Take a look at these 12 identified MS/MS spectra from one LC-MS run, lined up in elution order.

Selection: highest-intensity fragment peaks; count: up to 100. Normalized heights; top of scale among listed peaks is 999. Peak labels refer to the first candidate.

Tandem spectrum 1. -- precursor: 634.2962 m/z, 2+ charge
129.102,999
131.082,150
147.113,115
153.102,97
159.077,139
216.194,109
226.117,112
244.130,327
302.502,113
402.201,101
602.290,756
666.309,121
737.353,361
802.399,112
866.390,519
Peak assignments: {"y6": 666.309, "y8 +AE": 866.390, "b2 +AS": 159.077, "b4 +KD": 402.201, "b6 +AE": 602.290, "a2": 131.082, "internal KD": 244.130}
Assignment: ASKDAENEGFLS (confidence 85%) or another sequence or form (confidence 15%)
Elemental formula: C53H82N14O22
Bonds covered: 3 of 11
Order taken from the database: A1-S2, K3-D4, A5-E6, N7-S12

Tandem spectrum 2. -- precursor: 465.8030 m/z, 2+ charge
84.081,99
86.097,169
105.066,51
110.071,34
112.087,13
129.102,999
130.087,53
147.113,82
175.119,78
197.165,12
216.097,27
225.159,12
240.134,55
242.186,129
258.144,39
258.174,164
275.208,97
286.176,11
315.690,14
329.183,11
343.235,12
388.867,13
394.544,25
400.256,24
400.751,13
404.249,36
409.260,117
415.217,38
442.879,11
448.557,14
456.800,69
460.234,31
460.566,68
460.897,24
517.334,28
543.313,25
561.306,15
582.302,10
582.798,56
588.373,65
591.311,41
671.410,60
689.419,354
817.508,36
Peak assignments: {"y1 +K": 147.113, "y2 +K": 275.208, "y3 +E": 404.249, "y4 +I": 517.334, "y5 +A": 588.373, "y6 +T": 689.419, "y7 +K": 817.508, "y7^2": 409.260, "b2 +IK": 242.186, "b3 +T": 343.235, "y1-H2O": 129.102, "y1-NH3": 130.087, "y5-NH3^2": 286.176, "y6-H2O": 671.410, "y7-H2O^2": 400.256, "y7-NH3^2": 400.751, "b2-NH3": 225.159, "prec-H2O^2": 456.800, "internal EK-H2O": 240.134, "internal EK": 258.144, "internal TAIE": 415.217, "immonium K-NH3": 84.081, "immonium L/I": 86.097}
Assignment: IKTAIEKK (confidence 99%)
Elemental formula: C42H79N11O12
Bonds covered: 7 of 7
Order taken from the database: none

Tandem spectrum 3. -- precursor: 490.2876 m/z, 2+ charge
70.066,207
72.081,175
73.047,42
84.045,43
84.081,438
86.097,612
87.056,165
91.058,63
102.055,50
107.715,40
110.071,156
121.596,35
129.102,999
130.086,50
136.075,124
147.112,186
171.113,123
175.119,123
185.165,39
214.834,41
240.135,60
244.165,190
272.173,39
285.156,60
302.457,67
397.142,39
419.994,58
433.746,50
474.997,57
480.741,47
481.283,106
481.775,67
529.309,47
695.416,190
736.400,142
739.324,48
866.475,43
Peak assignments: {"y1 +K": 147.112, "y2 +P": 244.165, "y6": 695.416, "y8 +GN": 866.475, "y8^2": 433.746, "b2 +LG": 171.113, "b3 +N": 285.156, "b7": 736.400, "y1-H2O": 129.102, "y1-NH3": 130.086, "prec-H2O^2": 481.283, "prec-NH3^2": 481.775, "immonium P": 70.066, "immonium K-NH3": 84.081, "immonium L/I": 86.097, "immonium N": 87.056}
Assignment: LGNPRPTPK (confidence 99%)
Elemental formula: C43H74N14O12
Bonds covered: 5 of 8
Order taken from the database: P4-T7

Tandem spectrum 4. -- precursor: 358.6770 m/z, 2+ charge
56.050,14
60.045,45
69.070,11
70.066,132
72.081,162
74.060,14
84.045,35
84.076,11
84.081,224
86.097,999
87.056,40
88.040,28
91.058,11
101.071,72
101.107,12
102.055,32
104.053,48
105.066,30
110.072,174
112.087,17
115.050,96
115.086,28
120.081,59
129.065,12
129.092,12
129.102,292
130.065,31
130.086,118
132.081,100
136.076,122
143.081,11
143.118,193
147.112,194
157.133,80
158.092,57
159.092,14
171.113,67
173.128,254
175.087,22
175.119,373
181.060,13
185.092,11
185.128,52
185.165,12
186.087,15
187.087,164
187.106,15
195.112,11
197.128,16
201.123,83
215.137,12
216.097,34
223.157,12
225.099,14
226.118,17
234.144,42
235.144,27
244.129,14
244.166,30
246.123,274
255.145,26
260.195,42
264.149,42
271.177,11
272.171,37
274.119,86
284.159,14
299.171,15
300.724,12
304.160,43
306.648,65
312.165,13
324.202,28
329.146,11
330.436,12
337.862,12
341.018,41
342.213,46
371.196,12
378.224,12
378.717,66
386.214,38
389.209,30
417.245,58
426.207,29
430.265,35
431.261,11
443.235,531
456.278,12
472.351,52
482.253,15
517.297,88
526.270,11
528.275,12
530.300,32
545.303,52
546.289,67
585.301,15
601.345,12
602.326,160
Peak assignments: {"y1 +R": 175.119, "y2 +P": 272.171, "y4 +GG": 386.214, "y5 +G": 443.235, "b2 +SW": 274.119, "y1-NH3": 158.092, "y2-NH3": 255.145, "y3-NH3": 312.165, "y5-NH3": 426.207, "y6-NH3^2": 306.648, "a1": 60.045, "a2": 246.123, "immonium P": 70.066, "immonium R-NH3": 112.087, "immonium W": 159.092}
Assignment: SWGGGPR (confidence 90%)
Elemental formula: C31H45N11O9
Bonds covered: 4 of 6
Order taken from the database: S1-W2

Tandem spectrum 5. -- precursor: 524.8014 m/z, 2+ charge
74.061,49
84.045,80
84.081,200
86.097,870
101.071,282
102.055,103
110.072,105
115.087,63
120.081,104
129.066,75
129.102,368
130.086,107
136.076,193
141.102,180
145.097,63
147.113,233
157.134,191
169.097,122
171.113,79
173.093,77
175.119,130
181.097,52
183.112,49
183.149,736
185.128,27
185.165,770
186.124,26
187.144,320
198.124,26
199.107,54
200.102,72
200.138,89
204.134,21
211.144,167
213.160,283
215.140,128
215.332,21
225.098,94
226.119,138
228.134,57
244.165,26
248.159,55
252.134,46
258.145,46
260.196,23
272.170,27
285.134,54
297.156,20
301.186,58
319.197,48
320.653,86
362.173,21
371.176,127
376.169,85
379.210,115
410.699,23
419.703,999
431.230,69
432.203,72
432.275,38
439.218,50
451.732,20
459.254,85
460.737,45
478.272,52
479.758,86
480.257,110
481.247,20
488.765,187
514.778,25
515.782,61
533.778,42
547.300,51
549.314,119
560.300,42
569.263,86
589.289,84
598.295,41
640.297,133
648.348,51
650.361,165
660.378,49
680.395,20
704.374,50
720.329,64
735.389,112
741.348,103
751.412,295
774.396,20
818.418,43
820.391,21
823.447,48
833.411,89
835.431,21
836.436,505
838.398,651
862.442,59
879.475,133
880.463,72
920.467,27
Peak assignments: {"y1 +K": 147.113, "y2 +T": 248.159, "y3 +A": 319.197, "y4 +L": 432.275, "y5 +D": 547.300, "y6 +T": 648.348, "y7 +S": 735.389, "y8 +T": 836.436, "b2 +LV": 213.160, "y1-H2O": 129.102, "y1-NH3": 130.086, "y3-H2O": 301.186, "y8-H2O": 818.418, "y9-H2O^2": 459.254, "a2": 185.165, "immonium T": 74.061, "immonium K-NH3": 84.081, "immonium L/I": 86.097}
Assignment: LVTSTDLATK (confidence 90%)
Elemental formula: C45H81N11O17
Bonds covered: 8 of 9
Order taken from the database: L1-V2

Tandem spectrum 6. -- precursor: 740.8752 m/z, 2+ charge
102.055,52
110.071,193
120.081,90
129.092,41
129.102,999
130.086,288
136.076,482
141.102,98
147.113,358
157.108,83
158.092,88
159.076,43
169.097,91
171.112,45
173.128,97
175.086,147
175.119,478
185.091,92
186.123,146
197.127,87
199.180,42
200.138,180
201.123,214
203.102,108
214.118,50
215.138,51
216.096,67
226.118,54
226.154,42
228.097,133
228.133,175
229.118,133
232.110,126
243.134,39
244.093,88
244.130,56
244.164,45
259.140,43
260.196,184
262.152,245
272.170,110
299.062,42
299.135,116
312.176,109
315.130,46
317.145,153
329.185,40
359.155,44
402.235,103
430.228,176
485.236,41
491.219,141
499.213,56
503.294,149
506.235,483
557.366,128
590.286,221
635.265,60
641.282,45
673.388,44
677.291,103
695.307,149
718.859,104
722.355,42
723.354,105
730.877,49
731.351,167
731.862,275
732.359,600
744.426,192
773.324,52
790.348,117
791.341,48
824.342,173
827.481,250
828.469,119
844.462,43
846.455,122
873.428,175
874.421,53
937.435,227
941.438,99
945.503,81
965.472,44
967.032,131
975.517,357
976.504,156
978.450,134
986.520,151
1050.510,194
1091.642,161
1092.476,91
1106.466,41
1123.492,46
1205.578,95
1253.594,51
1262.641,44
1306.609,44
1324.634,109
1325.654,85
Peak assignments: {"y1 +R": 175.119, "y4 +NLT": 503.294, "y7 +ITE": 846.455, "y8 +E": 975.517, "y10 +YD": 1253.594, "y11 +A": 1324.634, "b4": 506.235, "b8": 978.450, "b9 +N": 1092.476, "b10 +L": 1205.578, "b11 +T": 1306.609, "y1-H2O": 157.108, "y1-NH3": 158.092, "y2-NH3": 259.140, "y7-H2O": 828.469, "prec-H2O^2": 731.862, "prec-NH3^2": 732.359, "immonium E": 102.055, "immonium Y": 136.076}
Assignment: RAYDEITENLTR (confidence 99%)
Elemental formula: C62H101N19O23
Bonds covered: 8 of 11
Order taken from the database: Y3-D4, I6-E8

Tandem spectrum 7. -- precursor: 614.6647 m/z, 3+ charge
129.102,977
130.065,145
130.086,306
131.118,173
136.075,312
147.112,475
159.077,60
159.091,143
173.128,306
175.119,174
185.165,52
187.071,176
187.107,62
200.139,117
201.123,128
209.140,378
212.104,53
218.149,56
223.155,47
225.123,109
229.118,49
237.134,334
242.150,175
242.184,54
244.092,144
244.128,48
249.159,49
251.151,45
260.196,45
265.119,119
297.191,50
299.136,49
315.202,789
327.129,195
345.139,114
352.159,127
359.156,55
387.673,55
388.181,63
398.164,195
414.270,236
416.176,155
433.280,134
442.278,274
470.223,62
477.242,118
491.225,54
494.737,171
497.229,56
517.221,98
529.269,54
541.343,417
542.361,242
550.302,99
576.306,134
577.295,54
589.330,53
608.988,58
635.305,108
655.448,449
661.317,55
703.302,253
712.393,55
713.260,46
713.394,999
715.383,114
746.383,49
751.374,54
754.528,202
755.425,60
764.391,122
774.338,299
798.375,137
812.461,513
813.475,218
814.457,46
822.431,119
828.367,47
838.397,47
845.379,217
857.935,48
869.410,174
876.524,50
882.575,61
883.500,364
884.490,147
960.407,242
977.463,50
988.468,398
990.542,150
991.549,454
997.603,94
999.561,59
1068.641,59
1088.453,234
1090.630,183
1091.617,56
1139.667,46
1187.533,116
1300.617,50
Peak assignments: {"y1 +K": 147.112, "y2 +A": 218.149, "y3 +P": 315.202, "y4 +V": 414.270, "y5 +K": 542.361, "y6 +I": 655.448, "y7 +V": 754.528, "y8 +Q": 882.575, "y9 +D": 997.603, "y10 +A": 1068.641, "y11 +A": 1139.667, "b2 +KD": 244.128, "b3 +D": 359.156, "b4 +G": 416.176, "b5 +T": 517.221, "b6 +W": 703.302, "b6^2": 352.159, "b7 +A": 774.338, "b7^2": 387.673, "b8 +A": 845.379, "b9 +D": 960.407, "b10 +Q": 1088.453, "b11 +V": 1187.533, "b12 +I": 1300.617, "b14^2 +KV": 764.391, "y1-H2O": 129.102, "y1-NH3": 130.086, "y2-H2O": 200.139, "y2-NH3": 201.123, "y3-H2O": 297.191, "y8-NH3^2": 433.280, "b4-H2O": 398.164, "a4": 388.181, "prec-NH3^3": 608.988, "immonium W": 159.091}
Assignment: KDDGTWAADQVIKVPAK (confidence 99%)
Elemental formula: C82H132N22O26
Bonds covered: 15 of 16
Order taken from the database: K1-D2

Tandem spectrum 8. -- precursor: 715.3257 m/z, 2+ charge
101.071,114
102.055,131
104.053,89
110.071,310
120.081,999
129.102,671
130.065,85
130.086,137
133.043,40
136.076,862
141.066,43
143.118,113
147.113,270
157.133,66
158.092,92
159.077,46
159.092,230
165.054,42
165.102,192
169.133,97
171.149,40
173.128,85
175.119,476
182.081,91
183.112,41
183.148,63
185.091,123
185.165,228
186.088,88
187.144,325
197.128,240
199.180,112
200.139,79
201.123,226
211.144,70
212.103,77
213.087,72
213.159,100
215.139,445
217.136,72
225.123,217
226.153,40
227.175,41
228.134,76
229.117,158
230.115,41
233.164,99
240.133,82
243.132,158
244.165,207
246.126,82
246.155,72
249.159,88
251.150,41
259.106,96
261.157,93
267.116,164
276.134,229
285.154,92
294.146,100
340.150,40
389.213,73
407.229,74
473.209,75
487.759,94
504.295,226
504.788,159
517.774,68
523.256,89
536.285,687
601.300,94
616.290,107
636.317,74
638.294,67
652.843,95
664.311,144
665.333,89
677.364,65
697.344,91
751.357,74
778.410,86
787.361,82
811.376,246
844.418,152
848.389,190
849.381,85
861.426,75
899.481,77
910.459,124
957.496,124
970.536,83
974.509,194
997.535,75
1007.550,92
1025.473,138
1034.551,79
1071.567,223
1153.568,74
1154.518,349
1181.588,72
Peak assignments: {"y1 +R": 175.119, "y5": 664.311, "y6 +F": 811.376, "y8 +DV": 1025.473, "y9 +E": 1154.518, "b2 +FQ": 276.134, "y1-NH3": 158.092, "b2-NH3": 259.106, "immonium Q": 101.071, "immonium E": 102.055, "immonium F": 120.081, "immonium C(cam)": 133.043}
Assignment: FQEDVFSC(+57.02)LER (confidence 99%)
Elemental formula: C62H92N16O21S
Bonds covered: 5 of 10
Order taken from the database: F1-Q2, D4-V5, S7-E10

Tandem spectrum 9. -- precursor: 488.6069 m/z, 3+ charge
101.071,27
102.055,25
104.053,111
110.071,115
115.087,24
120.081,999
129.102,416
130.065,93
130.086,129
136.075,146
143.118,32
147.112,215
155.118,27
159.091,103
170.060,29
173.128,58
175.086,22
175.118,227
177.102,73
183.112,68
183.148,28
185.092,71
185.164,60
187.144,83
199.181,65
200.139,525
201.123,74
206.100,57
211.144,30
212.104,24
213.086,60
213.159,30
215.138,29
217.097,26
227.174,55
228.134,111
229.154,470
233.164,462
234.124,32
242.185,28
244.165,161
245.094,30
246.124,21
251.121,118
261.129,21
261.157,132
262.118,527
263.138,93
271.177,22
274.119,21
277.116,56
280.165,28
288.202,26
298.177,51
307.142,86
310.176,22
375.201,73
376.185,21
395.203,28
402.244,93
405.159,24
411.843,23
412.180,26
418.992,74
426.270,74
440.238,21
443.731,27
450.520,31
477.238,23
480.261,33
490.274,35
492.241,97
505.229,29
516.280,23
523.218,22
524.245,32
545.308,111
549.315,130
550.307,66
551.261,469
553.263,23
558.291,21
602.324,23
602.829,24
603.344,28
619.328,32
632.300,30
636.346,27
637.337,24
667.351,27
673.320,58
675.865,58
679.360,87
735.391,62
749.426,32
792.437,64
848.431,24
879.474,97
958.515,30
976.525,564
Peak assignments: {"y1 +K": 147.112, "y2 +C(+57.02)": 307.142, "y4 +PF": 551.261, "y5 +K": 679.360, "y6 +L": 792.437, "y7 +S": 879.474, "y7^2": 440.238, "y8 +P": 976.525, "y9^2 +L": 545.308, "y10^2 +N": 602.324, "y11^2 +F": 675.865, "b2 +IF": 261.157, "b3 +N": 375.201, "y1-H2O": 129.102, "y1-NH3": 130.086, "y8-H2O": 958.515, "y11-NH3^2": 667.351, "a2": 233.164, "internal LPS-H2O": 280.165, "internal LPS": 298.177, "internal PFC(+57.02)": 405.159, "internal PSLK": 426.270, "immonium F": 120.081, "y10^2 isotope": 602.829}
Assignment: IFNLPSLKPFC(+57.02)K (confidence 99%)
Elemental formula: C70H110N16O16S
Bonds covered: 10 of 11
Order taken from the database: P9-F10

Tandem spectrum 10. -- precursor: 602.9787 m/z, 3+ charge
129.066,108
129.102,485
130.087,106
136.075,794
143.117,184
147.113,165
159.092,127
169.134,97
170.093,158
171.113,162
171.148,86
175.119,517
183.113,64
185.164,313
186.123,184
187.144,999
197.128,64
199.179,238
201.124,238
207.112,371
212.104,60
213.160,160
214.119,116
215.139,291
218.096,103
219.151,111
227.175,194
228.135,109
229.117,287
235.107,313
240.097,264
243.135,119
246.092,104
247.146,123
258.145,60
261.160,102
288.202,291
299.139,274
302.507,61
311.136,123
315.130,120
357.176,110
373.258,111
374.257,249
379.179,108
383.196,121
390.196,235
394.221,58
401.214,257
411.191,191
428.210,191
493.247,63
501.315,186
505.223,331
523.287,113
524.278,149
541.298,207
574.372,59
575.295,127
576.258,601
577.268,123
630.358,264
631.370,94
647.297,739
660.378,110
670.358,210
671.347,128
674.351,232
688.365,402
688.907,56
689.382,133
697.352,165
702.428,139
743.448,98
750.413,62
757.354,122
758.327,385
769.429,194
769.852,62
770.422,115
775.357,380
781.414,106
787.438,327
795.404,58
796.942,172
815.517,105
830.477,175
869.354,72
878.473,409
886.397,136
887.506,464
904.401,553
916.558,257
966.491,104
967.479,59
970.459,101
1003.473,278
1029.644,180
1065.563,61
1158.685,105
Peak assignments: {"y1 +R": 175.119, "y2 +I": 288.202, "y4 +NV": 501.315, "y5 +E": 630.358, "y6 +L": 743.448, "y7 +S": 830.477, "y8 +G": 887.506, "y14^2": 781.414, "b2 +NM": 246.092, "a2": 218.096}
Assignment: NMFQSVNVGSLENVIR (confidence 90%)
Elemental formula: C77H127N23O25S
Bonds covered: 8 of 15
Order taken from the database: N1-M2, F3-V8, N13-V14

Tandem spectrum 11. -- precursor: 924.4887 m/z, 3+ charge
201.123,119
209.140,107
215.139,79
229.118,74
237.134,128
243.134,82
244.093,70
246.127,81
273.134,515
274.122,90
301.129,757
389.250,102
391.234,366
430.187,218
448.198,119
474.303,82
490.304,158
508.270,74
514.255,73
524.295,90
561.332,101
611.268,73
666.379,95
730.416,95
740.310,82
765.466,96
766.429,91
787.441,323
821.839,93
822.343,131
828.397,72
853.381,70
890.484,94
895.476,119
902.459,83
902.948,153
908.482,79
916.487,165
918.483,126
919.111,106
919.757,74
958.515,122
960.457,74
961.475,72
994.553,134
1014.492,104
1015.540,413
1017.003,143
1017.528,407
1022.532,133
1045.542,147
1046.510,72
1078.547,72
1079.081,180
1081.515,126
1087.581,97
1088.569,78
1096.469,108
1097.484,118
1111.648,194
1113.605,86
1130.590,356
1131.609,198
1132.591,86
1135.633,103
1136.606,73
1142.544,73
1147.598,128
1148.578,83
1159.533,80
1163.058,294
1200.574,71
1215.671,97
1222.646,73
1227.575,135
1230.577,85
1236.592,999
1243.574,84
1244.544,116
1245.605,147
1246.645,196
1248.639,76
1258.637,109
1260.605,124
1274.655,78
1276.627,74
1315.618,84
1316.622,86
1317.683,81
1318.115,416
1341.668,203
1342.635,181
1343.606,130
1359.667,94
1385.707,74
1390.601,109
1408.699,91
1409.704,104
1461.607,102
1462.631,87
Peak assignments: {"y3 +PFK": 391.234, "y4 +V": 490.304, "y8": 890.484, "y10 +EQ": 1147.598, "y11 +V": 1246.645, "y12 +A": 1317.683, "b10": 1014.492, "b13 +LVD": 1341.668, "y10-NH3": 1130.590, "y21-H2O^2": 1148.578, "y23-H2O^2": 1248.639, "prec-H2O^3": 918.483}
Assignment: LGSTVNGQQELVDIAVEQAELSVPFK (confidence 90%)
Elemental formula: C122H199N31O42
Bonds covered: 8 of 25
Order taken from the database: L1-E10, L11-D13, E17-Q18, A19-S22, P24-K26

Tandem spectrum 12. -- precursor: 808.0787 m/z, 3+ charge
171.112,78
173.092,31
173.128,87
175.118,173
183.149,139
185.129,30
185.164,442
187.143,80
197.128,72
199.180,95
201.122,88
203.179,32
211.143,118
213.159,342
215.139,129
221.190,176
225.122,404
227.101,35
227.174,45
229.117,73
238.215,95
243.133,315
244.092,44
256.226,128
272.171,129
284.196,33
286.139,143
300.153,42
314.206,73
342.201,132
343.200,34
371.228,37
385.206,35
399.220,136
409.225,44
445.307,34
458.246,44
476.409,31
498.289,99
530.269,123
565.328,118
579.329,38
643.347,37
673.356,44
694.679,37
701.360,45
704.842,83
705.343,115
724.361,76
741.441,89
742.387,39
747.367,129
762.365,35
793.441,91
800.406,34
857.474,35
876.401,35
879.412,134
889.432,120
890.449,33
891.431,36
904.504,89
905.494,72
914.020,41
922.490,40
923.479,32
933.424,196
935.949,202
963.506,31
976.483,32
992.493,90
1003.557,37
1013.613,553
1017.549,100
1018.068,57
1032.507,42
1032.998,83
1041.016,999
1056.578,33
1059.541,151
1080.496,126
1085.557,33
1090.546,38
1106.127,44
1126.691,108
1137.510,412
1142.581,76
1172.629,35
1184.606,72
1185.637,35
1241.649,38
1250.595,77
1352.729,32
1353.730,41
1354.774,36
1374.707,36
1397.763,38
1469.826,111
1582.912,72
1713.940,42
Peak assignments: {"y1 +R": 175.118, "y2 +P": 272.171, "y3 +W": 458.246, "y6 +GMT": 747.367, "y7 +E": 876.401, "y8 +G": 933.424, "y9 +F": 1080.496, "y10 +G": 1137.510, "y11 +I": 1250.595, "y16^2": 890.449, "b8": 889.432, "b10 +IG": 1059.541, "b11 +L": 1172.629, "b4-H2O": 409.225, "b7-H2O": 724.361}
Assignment: QQGITDVFIGLIGFGEGMTWPR (confidence 99%)
Elemental formula: C111H168N28O31S
Bonds covered: 12 of 21
Order taken from the database: Q1-D6, V7-F8, I9-G10, G17-T19
Likely also present: LVVDAVLMLDDLLPLNMIGIKK [z=3] - b2 213.159, b5 498.289, y9 1013.613, y10 1126.691, y13 1469.826, y14 1582.912

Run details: The origin of the sample is Nasonia vitripennis. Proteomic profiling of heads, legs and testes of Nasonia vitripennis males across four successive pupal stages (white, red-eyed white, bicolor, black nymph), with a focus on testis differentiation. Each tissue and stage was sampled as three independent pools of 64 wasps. Proteins were digested with trypsin. MS used: Q Exactive HF.